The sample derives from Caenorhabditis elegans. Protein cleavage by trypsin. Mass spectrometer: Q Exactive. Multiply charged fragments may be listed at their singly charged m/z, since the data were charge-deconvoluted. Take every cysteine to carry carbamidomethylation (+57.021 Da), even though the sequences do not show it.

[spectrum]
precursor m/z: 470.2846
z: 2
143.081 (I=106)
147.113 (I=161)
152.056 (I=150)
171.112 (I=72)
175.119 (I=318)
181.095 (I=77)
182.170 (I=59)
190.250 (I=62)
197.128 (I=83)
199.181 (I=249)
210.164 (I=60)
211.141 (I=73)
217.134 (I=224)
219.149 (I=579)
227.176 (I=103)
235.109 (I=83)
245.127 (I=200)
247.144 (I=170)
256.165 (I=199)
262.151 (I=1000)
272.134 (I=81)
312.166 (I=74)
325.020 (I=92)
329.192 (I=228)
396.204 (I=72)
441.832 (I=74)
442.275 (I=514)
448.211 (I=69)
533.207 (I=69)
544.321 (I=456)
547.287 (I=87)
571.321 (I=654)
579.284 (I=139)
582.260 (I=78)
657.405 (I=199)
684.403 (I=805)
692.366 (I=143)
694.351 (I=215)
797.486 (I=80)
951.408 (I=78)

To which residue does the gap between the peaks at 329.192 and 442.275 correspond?
Gap of 113.083 observed, consistent with residue mass 113.084 for leucine or isoleucine (L/I).

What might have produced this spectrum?
- AALLELGPR - very strong, 99%

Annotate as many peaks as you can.
m/z 143.081: b2+
m/z 175.119: y1+
m/z 256.165: b3+
m/z 312.166: y3-NH3+
m/z 329.192: y3+
m/z 442.275: y4+
m/z 571.321: y5+
m/z 684.403: y6+
m/z 797.486: y7+